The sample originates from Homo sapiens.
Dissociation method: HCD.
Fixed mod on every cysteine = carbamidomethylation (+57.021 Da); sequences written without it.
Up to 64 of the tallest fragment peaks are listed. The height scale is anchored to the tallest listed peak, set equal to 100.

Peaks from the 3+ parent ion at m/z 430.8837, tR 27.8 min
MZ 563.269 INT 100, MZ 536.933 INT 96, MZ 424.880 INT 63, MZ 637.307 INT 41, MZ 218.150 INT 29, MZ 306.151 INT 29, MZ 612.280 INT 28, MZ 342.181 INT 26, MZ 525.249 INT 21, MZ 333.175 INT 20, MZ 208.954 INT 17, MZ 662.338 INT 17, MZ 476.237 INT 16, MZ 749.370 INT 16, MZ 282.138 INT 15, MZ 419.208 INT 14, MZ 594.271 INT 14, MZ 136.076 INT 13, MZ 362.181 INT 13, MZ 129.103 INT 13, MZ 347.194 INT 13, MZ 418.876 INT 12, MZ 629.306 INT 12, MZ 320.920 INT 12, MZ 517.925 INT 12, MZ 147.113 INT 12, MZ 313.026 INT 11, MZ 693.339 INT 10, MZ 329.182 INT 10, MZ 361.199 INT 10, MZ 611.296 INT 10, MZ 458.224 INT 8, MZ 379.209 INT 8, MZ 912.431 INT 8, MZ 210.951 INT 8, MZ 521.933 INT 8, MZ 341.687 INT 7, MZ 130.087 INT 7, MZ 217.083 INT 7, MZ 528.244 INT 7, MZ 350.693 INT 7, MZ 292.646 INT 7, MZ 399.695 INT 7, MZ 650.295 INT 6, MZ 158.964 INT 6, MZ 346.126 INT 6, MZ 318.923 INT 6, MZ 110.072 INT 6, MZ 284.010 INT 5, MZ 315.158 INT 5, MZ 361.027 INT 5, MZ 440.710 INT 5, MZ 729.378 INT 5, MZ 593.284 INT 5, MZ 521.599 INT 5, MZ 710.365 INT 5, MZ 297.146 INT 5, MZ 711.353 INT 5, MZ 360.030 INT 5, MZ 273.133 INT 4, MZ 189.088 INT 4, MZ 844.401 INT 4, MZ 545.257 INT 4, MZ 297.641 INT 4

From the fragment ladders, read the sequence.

Precursor m/z 430.8837, charge 3+, neutral mass 1289.629 Da.

y-ion series, C-terminus onward, starting at 19.018 (water plus a proton):
y1 147.113: +128.095 = K
y2 218.150: +71.037 = A
y3 347.194: +129.044 = E
y4 476.237: +129.043 = E
y5 563.269: +87.032 = S
y6 662.338: +99.069 = V
y7 749.370: +87.032 = S
y8 912.431: +163.061 = Y
The gap from the last y ion to the whole peptide (MH+) is 378.21, which corresponds to an open gap

The b series is read from the N-terminus and starts from a proton (1.007):
b 379.209: +378.202 = an open gap
b 629.306: +250.097 = a gap consistent with S + Y

From these steps alone: <gap 378.202>YSVSEEAK.

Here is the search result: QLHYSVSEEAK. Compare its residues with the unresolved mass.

QLH accounts for the 378.202 gap (calc. 378.202).
Whole peptide: calculated 1289.625 Da, measured 1289.629.

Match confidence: 0.99
Ion assignments:
| m/z | ion |
|---|---|
| 563.269 | y5 |
| 424.880 | parent-H2O+++ |
| 218.150 | y2 |
| 306.151 | b5-H2O++ |
| 612.280 | b5-NH3 |
| 525.249 | y9++ |
| 662.338 | y6 |
| 476.237 | y4 |
| 749.370 | y7 |
| 282.138 | y5++ |
| 136.076 | Imm-Y |
| 362.181 | b3-NH3 |
| 129.103 | y1-H2O |
| 347.194 | y3 |
| 629.306 | b5 |
| 147.113 | y1 |
| 329.182 | y3-H2O |
| 361.199 | b3-H2O |
| 611.296 | b5-H2O |
| 458.224 | y4-H2O |
| 379.209 | b3 |
| 912.431 | y8 |
| 130.087 | y1-NH3 |
| 217.083 | int SE |
| 528.244 | b9-H2O++ |
| 399.695 | b7-NH3++ |
| 346.126 | int SEE |
| 110.072 | Imm-H |
| 315.158 | b5++ |
| 710.365 | b6-H2O |
| 711.353 | b6-NH3 |
| 273.133 | y5-H2O++ |
| 189.088 | int SE-CO |
| 545.257 | y5-H2O |